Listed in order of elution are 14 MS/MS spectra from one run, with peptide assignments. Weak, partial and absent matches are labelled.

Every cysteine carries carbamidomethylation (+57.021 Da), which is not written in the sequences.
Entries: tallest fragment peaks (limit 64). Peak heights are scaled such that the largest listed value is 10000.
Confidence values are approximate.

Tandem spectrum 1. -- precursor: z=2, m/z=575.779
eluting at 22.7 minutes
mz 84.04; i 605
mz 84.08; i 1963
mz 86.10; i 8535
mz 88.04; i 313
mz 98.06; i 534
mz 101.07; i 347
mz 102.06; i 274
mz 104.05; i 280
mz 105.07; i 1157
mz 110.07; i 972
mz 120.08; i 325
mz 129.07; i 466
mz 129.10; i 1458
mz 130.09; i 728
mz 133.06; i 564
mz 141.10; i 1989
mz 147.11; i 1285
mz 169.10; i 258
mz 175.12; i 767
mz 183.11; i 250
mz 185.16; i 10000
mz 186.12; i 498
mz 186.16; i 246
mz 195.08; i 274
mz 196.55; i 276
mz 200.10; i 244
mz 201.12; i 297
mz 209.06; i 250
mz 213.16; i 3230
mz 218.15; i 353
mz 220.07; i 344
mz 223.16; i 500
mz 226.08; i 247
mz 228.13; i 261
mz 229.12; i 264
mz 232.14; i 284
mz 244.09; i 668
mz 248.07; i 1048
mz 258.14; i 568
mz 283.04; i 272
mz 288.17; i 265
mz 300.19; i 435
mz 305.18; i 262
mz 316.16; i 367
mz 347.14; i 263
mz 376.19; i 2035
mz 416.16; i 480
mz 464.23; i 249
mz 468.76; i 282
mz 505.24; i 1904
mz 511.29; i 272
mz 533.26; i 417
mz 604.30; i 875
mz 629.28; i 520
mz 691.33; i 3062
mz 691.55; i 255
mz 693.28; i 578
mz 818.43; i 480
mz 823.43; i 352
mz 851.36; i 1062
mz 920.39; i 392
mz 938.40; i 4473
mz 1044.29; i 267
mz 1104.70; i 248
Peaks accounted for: 185.16: a2; 86.10: imm. L/I; 938.40: y9; 213.16: b2; 691.33: y7; 376.19: y4; 505.24: y5; 851.36: y8; 248.07: internal-SC; 604.30: y6; 175.12: y1; 84.04: imm. E-H2O; 300.19: b3; 920.39: y9-H2O; 220.07: internal-SC-CO; 201.12: internal-IS; 232.14: y2; 102.06: imm. E; 229.12: internal-VE; 347.14: internal-CSV; 183.11: internal-IS-H2O
Ranked matches:
#1 VISCSVEGSGR (almost certain)

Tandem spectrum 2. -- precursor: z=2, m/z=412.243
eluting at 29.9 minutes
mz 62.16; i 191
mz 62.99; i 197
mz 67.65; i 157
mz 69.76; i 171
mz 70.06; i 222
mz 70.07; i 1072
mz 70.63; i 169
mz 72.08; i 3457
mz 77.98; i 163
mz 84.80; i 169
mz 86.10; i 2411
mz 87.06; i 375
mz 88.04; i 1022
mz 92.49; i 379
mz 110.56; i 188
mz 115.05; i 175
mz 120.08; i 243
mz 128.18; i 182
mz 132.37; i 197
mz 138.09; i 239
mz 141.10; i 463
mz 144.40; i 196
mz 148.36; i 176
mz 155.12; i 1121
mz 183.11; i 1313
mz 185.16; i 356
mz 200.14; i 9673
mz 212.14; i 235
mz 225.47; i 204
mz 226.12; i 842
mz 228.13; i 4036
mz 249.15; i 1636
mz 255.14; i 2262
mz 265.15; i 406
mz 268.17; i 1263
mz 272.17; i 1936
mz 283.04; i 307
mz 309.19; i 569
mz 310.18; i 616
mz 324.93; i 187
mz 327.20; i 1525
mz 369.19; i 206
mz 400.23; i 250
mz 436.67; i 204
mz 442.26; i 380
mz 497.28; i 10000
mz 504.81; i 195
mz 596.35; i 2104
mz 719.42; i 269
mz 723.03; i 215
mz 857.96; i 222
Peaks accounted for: none made
Ranked matches: not identified

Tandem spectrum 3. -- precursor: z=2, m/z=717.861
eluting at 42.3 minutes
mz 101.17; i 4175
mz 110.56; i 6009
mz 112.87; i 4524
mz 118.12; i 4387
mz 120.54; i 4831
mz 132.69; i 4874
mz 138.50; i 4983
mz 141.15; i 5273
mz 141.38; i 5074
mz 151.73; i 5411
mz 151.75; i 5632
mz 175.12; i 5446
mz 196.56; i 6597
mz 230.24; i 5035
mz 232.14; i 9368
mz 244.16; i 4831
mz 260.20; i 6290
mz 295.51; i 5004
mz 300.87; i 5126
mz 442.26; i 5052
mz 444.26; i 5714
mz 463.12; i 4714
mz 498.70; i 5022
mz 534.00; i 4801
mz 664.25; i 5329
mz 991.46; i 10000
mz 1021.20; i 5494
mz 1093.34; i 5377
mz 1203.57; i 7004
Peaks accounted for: 991.46: y9; 232.14: y2; 1203.57: b11; 444.26: b4; 175.12: y1
Ranked matches:
#1 LSSRPAFMPSEGR (highly likely)

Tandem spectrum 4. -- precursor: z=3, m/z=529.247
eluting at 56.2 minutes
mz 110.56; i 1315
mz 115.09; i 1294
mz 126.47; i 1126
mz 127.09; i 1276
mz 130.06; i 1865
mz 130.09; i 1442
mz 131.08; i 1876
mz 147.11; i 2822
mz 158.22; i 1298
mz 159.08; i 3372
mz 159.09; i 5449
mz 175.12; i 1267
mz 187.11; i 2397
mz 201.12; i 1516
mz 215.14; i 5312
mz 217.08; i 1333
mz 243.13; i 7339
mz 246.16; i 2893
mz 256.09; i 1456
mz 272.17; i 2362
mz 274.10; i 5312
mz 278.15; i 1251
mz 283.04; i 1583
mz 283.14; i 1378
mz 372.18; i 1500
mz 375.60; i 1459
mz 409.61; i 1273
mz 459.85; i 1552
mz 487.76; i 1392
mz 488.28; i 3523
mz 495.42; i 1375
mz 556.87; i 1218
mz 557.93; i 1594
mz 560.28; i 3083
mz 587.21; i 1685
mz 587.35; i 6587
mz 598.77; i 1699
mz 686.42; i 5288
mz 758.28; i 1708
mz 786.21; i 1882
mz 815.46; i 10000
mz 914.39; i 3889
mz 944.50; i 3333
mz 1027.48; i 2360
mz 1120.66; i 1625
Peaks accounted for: 159.09: imm. W; 274.10: b3; 914.39: y8; 159.08: b2; 560.28: y5; 147.11: y1; 1027.48: y9; 131.08: a2; 598.77: y10-NH3²⁺; 256.09: b3-H2O; 130.09: y1-NH3; 283.14: internal-PNA; 278.15: y2
Ranked matches:
#1 TGDVWLGCHPNAMK (almost certain)
Apparently also in the isolation window: IEEVVLEAR/2 at m/z 529.30, with 175.12: y1; 243.13: b2; 246.16: y2; 372.18: b3; 488.28: y4; 587.35: y5; 686.42: y6; 815.46: y7; 944.50: y8

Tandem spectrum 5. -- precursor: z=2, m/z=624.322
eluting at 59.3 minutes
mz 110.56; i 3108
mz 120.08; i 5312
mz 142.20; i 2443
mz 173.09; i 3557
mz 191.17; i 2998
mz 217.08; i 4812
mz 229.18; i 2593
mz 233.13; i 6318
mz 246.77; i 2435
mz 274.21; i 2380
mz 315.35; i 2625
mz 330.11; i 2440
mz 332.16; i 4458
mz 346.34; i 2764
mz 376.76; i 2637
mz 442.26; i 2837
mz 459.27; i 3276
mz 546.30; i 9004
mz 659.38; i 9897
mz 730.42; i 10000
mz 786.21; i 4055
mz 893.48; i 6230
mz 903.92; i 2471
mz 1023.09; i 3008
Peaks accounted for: 730.42: y7; 659.38: y6; 546.30: y5; 893.48: y8; 332.16: internal-APY; 459.27: y4
Ranked matches:
#1 ADAPYALSVANR (highly likely)

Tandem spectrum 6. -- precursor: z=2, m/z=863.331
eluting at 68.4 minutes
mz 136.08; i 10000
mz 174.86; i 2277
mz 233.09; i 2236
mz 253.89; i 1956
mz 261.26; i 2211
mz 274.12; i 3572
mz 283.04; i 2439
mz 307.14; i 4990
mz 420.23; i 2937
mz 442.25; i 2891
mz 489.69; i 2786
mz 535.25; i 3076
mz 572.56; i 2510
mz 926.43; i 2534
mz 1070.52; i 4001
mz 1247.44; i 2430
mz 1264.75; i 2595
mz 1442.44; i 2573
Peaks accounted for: 136.08: imm. Y; 307.14: y2; 274.12: internal-IC; 535.25: y4; 420.23: y3; 926.43: y7
Ranked matches:
#1 YNDCCSDYIDICK (highly likely)

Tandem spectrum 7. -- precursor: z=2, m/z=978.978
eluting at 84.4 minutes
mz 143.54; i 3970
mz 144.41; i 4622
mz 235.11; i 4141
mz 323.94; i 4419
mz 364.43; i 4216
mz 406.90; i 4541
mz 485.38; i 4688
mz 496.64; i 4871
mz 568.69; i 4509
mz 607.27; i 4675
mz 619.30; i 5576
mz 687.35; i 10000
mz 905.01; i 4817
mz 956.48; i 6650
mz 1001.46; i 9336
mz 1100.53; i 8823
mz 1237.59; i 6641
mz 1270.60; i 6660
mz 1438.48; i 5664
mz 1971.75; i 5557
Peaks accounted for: 687.35: y5; 1001.46: y8; 1100.53: y9; 1270.60: b12; 956.48: b9; 1237.59: y10; 619.30: y10²⁺; 607.27: b6; 235.11: b2
Ranked matches:
#1 SFATEAIHVGQEPEQWK (highly likely)

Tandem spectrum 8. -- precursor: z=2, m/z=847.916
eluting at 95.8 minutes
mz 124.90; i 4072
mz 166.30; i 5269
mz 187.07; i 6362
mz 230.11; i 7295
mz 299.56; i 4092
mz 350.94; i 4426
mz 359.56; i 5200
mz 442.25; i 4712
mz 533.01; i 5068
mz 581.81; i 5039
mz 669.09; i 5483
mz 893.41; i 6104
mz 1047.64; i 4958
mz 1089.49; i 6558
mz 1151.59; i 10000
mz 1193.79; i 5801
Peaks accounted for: 1151.59: y9; 187.07: b2
Ranked matches:
#1 DATQQPLMCVQYIK (about even)

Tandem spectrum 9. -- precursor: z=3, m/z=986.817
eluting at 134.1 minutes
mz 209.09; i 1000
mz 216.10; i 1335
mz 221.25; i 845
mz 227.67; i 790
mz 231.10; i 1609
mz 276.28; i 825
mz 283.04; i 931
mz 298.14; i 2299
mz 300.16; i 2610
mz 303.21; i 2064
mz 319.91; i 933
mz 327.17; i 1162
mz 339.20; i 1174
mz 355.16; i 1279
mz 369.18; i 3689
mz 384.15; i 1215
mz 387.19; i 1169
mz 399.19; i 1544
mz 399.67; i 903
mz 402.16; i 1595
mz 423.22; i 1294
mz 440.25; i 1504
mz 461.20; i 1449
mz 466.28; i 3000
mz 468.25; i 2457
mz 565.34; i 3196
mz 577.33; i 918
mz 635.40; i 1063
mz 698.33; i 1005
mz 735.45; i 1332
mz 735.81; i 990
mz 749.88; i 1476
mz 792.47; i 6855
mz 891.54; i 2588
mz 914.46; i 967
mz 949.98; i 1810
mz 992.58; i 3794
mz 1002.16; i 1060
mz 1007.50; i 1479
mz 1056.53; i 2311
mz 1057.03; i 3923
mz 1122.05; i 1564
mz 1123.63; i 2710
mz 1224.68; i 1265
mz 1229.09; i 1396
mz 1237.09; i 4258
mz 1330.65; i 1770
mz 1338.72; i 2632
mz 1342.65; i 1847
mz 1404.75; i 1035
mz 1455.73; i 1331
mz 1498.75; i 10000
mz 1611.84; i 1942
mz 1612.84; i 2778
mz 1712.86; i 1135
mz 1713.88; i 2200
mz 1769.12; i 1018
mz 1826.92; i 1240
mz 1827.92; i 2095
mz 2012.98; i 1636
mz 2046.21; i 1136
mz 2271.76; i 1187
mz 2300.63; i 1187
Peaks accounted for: 1498.75: y13; 792.47: y7; 1237.09: y22²⁺; 1057.03: y19²⁺ iso1; 992.58: y9; 369.18: b4-H2O; 565.34: y4; 466.28: y3; 1612.84: y14 iso1; 1123.63: y10; 1338.72: y12; 300.16: b3; 891.54: y8; 468.25: b5-H2O; 1056.53: y19²⁺; 1713.88: y15 iso1; 1827.92: y16 iso1; 303.21: y2; 1611.84: y14; 2012.98: y18; 231.10: internal-TE; 402.16: internal-DANT; 1122.05: y20²⁺; 749.88: y13²⁺; 461.20: internal-VTEM; 216.10: internal-NT; 735.45: y6; 1224.68: y11; 1826.92: y16; 387.19: b4; 1712.86: y15; 698.33: b7-H2O
Ranked matches:
#1 GIESVTEMVDANTICNTMTVGGIVYKR (almost certain)

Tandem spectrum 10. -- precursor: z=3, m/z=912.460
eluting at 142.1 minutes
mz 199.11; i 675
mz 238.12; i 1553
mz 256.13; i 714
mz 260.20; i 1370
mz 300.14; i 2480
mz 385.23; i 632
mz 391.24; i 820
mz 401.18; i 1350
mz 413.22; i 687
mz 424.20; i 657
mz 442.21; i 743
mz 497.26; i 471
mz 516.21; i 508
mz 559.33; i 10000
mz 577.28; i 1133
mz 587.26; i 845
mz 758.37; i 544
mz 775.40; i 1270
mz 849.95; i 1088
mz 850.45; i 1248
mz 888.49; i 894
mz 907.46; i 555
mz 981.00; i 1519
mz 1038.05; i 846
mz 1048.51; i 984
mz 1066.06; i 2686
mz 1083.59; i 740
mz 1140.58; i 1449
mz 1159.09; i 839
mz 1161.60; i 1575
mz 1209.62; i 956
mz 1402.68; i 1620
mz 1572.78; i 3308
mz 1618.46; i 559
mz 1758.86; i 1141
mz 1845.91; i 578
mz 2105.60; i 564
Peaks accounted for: 559.33: y5; 1066.06: y19²⁺; 300.14: b3-H2O; 1161.60: y10; 238.12: internal-GPT-H2O; 981.00: b17²⁺; 260.20: y2; 401.18: b4-H2O; 775.40: y7; 850.45: y15²⁺ iso1; 849.95: y15²⁺; 1048.51: y9; 1209.62: y21²⁺; 888.49: y8; 587.26: b5-H2O; 1159.09: y20²⁺; 391.24: y3; 442.21: internal-GPTW; 256.13: internal-GPT; 413.22: internal-PAMI; 199.11: internal-PT; 907.46: y16²⁺; 758.37: y7-NH3
Ranked matches:
#1 YGPTWGIFDGRQPVLCITDPAMIK (almost certain)

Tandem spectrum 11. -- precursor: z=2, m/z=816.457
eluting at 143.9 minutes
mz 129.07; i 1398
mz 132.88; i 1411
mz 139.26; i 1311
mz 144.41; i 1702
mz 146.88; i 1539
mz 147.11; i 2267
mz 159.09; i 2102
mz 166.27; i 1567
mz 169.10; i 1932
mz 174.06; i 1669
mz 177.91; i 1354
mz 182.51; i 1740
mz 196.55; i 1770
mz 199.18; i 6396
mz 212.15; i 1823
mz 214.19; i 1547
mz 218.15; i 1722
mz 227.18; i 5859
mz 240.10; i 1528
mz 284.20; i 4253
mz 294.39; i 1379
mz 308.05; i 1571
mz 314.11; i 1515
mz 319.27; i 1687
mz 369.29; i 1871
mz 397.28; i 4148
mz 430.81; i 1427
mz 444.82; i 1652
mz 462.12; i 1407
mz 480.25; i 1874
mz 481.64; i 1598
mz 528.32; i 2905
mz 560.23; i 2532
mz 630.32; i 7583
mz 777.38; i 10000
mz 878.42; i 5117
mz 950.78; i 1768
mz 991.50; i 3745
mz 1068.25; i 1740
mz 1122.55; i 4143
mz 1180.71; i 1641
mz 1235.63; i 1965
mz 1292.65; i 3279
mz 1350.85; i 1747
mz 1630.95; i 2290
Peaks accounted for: 777.38: y7; 199.18: a2; 227.18: b2; 878.42: y8; 284.20: internal-IIG; 397.28: b4; 1122.55: y10; 991.50: y9; 1292.65: y12; 560.23: internal-PAEFD; 147.11: y1; 1235.63: y11; 169.10: internal-PA; 480.25: y4; 369.29: a4; 218.15: y2
Ranked matches:
#1 LIIGLMLTPAEFDAK (almost certain)

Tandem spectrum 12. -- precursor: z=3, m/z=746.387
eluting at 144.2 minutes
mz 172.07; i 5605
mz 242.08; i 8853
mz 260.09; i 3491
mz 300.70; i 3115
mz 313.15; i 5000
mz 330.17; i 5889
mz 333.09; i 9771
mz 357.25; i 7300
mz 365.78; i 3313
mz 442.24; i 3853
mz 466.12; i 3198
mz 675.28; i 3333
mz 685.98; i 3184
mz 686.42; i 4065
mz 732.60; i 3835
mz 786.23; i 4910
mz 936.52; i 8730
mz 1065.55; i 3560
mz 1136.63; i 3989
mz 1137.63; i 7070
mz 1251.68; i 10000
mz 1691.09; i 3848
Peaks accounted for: 333.09: b3; 936.52: y8; 357.25: y3; 330.17: internal-LSE; 686.42: y6; 1136.63: y10
Ranked matches:
#1 DGCVLSELINSLYSSNKPIK (highly likely)

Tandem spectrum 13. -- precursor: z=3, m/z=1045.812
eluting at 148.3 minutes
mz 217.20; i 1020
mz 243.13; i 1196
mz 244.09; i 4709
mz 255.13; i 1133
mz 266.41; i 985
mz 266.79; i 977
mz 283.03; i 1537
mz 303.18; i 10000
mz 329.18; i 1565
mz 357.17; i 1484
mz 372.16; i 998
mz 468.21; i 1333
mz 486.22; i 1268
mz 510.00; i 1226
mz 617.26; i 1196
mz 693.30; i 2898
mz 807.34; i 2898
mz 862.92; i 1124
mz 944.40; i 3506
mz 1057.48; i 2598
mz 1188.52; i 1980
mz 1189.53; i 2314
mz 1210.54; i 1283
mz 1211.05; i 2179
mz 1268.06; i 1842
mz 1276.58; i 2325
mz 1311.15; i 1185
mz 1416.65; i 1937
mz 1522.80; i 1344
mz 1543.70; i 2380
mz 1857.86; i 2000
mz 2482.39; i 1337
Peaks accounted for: 303.18: y2; 244.09: b3; 944.40: y8; 693.30: y6; 807.34: y7; 1057.48: y9; 1543.70: y13; 1189.53: y10 iso1; 1211.05: y21²⁺ iso1; 1857.86: y16; 1188.52: y10; 329.18: a4; 357.17: b4; 468.21: b5-H2O; 1210.54: y21²⁺; 486.22: b5; 243.13: internal-LE
Ranked matches:
#1 GEGLEVMTQAMMSNLQNLMLHNMGSDQR (highly likely)

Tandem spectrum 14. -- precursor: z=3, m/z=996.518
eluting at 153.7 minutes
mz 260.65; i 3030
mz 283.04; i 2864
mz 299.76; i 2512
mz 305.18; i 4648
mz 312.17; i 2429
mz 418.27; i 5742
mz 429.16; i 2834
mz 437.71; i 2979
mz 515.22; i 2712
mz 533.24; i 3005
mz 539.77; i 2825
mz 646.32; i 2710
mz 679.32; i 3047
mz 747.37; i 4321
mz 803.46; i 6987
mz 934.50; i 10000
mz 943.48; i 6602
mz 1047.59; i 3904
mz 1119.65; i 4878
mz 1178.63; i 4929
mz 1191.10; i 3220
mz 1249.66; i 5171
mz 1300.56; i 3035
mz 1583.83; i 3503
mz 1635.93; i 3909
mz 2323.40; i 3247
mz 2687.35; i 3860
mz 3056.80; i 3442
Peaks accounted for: 934.50: y9; 803.46: y8; 943.48: b9; 418.27: y4; 1249.66: y12; 1178.63: y11; 305.18: y3; 747.37: b7; 1047.59: y10; 533.24: b5; 515.22: b5-H2O; 646.32: b6
Ranked matches:
#1 EQAGFITPVPGGVGPMTVAMLMANTVLSAK (highly likely)

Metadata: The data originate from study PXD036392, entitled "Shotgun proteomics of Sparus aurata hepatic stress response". In terms of species, the sample is from Sparus aurata. Sample details: material: liver; trial: net handling; time: 45 days. Peptides were generated by digestion with trypsin. Which instrument? Q Exactive.